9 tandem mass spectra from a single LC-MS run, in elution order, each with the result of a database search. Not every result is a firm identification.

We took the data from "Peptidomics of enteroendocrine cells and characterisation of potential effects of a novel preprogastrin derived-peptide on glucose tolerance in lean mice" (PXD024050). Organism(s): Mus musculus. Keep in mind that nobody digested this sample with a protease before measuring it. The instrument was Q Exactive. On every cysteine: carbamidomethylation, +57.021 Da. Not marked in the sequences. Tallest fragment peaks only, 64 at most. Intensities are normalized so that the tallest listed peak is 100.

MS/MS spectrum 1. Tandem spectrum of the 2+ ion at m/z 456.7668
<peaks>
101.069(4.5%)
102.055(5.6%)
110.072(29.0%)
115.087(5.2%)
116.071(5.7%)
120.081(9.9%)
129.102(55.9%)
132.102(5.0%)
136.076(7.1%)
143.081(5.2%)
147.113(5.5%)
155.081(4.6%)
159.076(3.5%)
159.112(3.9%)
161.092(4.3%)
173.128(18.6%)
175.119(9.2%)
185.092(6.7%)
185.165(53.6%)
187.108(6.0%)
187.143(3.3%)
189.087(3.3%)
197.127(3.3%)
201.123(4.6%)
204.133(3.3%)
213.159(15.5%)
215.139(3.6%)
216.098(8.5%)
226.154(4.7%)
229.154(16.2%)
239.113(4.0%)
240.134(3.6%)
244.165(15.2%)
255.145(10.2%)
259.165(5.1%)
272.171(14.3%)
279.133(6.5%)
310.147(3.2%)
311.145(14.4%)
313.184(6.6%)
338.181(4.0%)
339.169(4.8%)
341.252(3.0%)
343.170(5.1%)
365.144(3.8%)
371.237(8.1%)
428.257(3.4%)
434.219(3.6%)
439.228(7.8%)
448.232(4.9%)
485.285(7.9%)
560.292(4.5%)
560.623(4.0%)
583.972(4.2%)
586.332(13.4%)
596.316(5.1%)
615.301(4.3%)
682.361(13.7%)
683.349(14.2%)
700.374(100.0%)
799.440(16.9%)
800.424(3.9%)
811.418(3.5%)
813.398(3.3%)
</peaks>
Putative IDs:
#1 IVNTNVPR (99%)
Assignments: y1 at 175.12 | a2 at 185.17 | internal VP at 197.13 | b2 at 213.16 | internal NT at 216.10 | y2-NH3 at 255.15 | y2 at 272.17 | y3 at 371.24 | b4 at 428.26 | y4 at 485.29 | y5 at 586.33 | y6-H2O at 682.36 | y6-NH3 at 683.35 | y6 at 700.37 | y7 at 799.44

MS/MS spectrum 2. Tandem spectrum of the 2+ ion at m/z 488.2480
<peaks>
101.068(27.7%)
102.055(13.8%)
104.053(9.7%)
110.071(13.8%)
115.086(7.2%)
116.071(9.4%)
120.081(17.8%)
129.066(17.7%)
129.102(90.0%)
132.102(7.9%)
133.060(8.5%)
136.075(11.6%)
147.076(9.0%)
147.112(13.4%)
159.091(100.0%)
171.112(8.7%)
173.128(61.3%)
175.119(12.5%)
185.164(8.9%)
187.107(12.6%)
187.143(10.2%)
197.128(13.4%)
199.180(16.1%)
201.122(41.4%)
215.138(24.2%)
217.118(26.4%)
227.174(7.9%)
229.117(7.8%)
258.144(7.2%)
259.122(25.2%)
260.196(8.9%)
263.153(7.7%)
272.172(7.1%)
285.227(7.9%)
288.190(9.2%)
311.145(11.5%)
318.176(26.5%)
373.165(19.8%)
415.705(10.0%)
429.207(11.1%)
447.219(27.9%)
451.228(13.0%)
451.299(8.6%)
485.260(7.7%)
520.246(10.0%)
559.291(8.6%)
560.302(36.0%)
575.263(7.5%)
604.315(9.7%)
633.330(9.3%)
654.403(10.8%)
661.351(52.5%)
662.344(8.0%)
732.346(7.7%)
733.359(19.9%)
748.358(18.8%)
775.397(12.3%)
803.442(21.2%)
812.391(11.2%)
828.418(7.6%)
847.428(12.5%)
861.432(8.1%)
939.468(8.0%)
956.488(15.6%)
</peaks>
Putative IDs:
#1 GAWTIEGNK (99%)
Assignments: immonium E at 102.06 | b2 at 129.07 | y1-H2O at 129.10 | y1 at 147.11 | immonium W at 159.09 | y3 at 318.18 | y7-NH3++ at 415.71 | y4-H2O at 429.21 | y4 at 447.22 | y5 at 560.30 | y6 at 661.35 | y7 at 847.43

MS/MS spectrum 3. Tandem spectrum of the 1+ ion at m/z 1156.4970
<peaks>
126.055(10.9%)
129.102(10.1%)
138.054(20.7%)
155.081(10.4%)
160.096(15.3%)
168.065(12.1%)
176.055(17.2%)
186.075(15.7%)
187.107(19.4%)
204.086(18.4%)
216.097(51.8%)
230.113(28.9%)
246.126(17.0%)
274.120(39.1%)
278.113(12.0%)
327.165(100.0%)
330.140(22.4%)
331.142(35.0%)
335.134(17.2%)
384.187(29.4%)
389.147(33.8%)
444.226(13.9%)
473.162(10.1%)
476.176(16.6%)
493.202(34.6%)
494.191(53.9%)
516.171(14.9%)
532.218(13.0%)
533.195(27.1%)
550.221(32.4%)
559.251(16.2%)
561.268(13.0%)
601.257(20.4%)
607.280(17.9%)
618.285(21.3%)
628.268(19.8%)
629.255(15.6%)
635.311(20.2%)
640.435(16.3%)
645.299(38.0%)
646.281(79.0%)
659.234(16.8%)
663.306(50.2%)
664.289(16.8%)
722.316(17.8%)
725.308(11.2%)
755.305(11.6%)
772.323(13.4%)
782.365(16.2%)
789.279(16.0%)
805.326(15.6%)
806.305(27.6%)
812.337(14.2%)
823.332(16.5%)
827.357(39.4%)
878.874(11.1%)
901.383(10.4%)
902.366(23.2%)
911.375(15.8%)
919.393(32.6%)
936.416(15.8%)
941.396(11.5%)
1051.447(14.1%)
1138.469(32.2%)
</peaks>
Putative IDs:
#1 NTNYGICLDS (99%)
Assignments: b2 at 216.10 | internal IC-CO at 246.13 | internal IC at 274.12 | internal NY at 278.11 | b3 at 330.14 | internal GIC at 331.14 | internal NYG at 335.13 | internal CLD at 389.15 | internal GICL at 444.23 | y4-H2O at 476.18 | b4 at 493.20 | y4 at 494.19 | b5-H2O at 532.22 | b5-NH3 at 533.20 | b5 at 550.22 | y5 at 607.28 | a6 at 635.31 | b6-H2O at 645.30 | b6-NH3 at 646.28 | b6 at 663.31 | y6 at 664.29 | b7-H2O at 805.33 | b7-NH3 at 806.31 | b7 at 823.33 | y7 at 827.36 | b8-NH3 at 919.39 | b8 at 936.42 | y8 at 941.40 | b9 at 1051.45 | p-H2O at 1138.47

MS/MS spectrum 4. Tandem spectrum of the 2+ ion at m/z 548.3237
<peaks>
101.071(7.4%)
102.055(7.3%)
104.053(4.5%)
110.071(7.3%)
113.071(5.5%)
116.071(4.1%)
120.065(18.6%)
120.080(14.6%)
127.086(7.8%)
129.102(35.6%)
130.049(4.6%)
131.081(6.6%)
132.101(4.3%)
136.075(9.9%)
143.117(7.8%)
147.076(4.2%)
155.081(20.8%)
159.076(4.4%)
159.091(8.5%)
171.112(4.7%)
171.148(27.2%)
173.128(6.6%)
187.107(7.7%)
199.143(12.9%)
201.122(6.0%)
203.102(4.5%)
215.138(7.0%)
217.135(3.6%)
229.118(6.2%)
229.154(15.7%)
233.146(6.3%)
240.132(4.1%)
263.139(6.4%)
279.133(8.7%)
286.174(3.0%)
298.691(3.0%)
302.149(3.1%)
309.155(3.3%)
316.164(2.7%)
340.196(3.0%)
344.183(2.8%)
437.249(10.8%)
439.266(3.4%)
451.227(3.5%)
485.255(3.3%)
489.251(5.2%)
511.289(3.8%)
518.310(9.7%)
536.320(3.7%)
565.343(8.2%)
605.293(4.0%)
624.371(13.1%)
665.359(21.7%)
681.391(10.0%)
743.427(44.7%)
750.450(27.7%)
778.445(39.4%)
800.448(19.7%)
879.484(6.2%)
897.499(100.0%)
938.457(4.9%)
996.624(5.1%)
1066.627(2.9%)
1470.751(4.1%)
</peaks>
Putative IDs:
#1 VVPGPGKVEIT (95%)
Assignments: y1-H2O at 102.06 | y1 at 120.07 | a2 at 171.15 | b2 at 199.14 | y2-H2O at 215.14 | y2 at 233.15 | y5-H2O++ at 286.17 | internal PGPG at 309.16 | internal GPGK at 340.20 | y3-H2O at 344.18 | internal PGPGK at 437.25 | internal PGKVE at 511.29 | internal PGPGKV at 536.32 | internal PGKVEI at 624.37 | y7 at 743.43 | y8 at 800.45 | y9-H2O at 879.48 | y9 at 897.50

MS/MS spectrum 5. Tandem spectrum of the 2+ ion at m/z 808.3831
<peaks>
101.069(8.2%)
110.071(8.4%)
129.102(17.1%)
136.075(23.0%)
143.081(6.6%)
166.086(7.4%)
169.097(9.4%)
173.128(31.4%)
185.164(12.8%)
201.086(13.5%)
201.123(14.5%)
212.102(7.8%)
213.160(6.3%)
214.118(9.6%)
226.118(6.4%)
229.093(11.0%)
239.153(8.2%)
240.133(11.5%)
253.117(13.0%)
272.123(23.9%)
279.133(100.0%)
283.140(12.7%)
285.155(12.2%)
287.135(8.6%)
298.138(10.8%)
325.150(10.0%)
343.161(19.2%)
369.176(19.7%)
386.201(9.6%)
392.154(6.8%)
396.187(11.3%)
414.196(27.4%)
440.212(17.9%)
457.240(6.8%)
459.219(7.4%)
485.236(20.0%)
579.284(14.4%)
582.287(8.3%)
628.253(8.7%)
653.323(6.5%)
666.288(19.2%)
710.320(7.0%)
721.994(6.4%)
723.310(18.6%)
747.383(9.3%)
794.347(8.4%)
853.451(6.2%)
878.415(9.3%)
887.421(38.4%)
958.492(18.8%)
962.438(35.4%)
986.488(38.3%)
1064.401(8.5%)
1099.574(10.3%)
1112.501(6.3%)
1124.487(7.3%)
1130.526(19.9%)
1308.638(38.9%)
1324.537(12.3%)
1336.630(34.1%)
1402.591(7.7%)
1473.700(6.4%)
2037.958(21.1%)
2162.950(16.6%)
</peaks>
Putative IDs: unassigned
A peptide near this m/z would explain some peaks: AEAAAAPAPAAGPGQMSF, 2+, precursor 807.88. Ions: y1 at 166.09 | b2 at 201.09 | y2 at 253.12 | b3 at 272.12 | b4 at 343.16 | b5 at 414.20 | b6 at 485.24 | b7 at 582.29 | b8 at 653.32 | y6 at 666.29 | y7 at 723.31 | y8 at 794.35 | y10 at 962.44 | y12 at 1130.53

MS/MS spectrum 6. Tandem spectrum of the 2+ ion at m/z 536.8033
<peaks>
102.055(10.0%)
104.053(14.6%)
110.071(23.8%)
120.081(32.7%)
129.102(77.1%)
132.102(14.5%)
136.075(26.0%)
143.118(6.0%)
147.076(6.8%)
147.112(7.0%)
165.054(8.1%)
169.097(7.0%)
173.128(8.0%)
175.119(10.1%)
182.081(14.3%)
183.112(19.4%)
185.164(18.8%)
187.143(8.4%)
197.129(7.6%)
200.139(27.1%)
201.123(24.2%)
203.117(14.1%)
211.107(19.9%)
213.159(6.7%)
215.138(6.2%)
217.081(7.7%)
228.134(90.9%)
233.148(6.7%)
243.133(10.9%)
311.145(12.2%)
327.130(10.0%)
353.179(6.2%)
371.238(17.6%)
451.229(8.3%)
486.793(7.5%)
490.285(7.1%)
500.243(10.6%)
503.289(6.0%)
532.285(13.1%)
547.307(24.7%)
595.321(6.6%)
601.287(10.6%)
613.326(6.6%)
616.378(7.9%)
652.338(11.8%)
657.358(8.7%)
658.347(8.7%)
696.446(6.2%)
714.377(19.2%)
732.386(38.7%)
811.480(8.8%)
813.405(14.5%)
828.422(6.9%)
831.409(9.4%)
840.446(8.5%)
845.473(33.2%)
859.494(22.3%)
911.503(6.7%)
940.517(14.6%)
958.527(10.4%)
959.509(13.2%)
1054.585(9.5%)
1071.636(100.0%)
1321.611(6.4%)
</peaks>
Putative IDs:
#1 INLGQGKETL (99%)
Assignments: immonium E at 102.06 | y1 at 132.10 | a2 at 200.14 | b2-NH3 at 211.11 | y2-H2O at 215.14 | b2 at 228.13 | y2 at 233.15 | y4 at 490.29 | y5 at 547.31 | y6-H2O at 657.36 | y6-NH3 at 658.35 | y7-H2O at 714.38 | y7 at 732.39 | b8 at 840.45 | y8 at 845.47 | y9 at 959.51

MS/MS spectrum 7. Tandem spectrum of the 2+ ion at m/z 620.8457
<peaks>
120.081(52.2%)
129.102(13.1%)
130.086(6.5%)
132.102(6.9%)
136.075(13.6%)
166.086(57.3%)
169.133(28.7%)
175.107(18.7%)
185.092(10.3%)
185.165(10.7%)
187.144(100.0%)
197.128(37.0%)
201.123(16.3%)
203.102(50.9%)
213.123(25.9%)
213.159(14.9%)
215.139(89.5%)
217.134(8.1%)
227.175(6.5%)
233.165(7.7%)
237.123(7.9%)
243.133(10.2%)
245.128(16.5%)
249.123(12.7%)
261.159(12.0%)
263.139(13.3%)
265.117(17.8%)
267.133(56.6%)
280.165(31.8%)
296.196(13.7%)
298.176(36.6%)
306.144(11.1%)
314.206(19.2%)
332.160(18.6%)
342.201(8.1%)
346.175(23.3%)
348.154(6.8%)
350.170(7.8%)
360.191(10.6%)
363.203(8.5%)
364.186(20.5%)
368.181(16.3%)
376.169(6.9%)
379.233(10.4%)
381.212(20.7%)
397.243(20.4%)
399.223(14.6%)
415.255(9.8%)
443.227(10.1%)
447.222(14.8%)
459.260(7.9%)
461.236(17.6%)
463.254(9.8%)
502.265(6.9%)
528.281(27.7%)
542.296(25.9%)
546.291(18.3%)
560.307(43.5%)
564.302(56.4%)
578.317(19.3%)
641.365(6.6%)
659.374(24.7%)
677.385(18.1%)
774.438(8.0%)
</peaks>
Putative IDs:
#1 TLVTYVPVTTF (99%)
Assignments: immonium F at 120.08 | immonium Y at 136.08 | y1 at 166.09 | internal TT-CO at 175.11 | internal TT-H2O at 185.09 | internal LV-CO at 185.17 | a2 at 187.14 | b2-H2O at 197.13 | internal VT at 201.12 | internal TT at 203.10 | internal LV at 213.16 | b2 at 215.14 | internal TY-CO at 237.12 | y2-H2O at 249.12 | internal YV at 263.14 | internal TY at 265.12 | y2 at 267.13 | internal PVT-H2O at 280.17 | b3-H2O at 296.20 | internal PVT at 298.18 | b3 at 314.21 | internal VTY-H2O at 346.18 | y3-H2O at 350.17 | internal YVP at 360.19 | internal VTY at 364.19 | y3 at 368.18 | b4-H2O at 397.24 | internal PVTT at 399.22 | b4 at 415.26 | internal YVPV at 459.26 | internal TYVP at 461.24 | internal VTYV at 463.25 | y5-H2O at 546.29 | b5-H2O at 560.31 | y5 at 564.30 | b5 at 578.32 | b6-H2O at 659.37 | b6 at 677.39 | b7 at 774.44

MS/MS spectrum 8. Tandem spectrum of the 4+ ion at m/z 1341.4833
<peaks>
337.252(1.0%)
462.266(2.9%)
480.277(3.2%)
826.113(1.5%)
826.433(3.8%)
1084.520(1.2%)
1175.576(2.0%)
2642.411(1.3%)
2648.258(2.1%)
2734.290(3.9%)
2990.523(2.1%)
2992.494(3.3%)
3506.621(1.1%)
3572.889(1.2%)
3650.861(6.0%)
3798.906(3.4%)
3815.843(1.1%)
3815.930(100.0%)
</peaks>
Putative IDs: not identified

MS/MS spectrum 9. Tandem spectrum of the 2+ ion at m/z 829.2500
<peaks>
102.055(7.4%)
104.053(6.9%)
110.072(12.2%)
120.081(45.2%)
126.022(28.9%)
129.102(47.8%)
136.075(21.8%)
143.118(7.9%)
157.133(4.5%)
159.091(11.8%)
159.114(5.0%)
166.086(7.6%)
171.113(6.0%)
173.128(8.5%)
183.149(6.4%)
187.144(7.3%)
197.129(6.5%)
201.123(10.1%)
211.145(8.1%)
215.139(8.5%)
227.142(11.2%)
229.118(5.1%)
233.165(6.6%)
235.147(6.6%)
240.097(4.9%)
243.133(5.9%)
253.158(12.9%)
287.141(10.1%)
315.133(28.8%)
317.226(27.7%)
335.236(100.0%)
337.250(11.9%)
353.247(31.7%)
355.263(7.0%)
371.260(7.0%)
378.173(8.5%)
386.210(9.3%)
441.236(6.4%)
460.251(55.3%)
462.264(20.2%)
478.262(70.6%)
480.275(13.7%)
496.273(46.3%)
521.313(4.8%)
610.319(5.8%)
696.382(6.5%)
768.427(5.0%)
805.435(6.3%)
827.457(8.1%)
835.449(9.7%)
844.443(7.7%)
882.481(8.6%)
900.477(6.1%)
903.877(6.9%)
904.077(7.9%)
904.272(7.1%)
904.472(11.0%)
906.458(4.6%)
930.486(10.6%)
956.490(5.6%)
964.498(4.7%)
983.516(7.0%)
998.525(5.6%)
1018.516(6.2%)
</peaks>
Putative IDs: no reliable match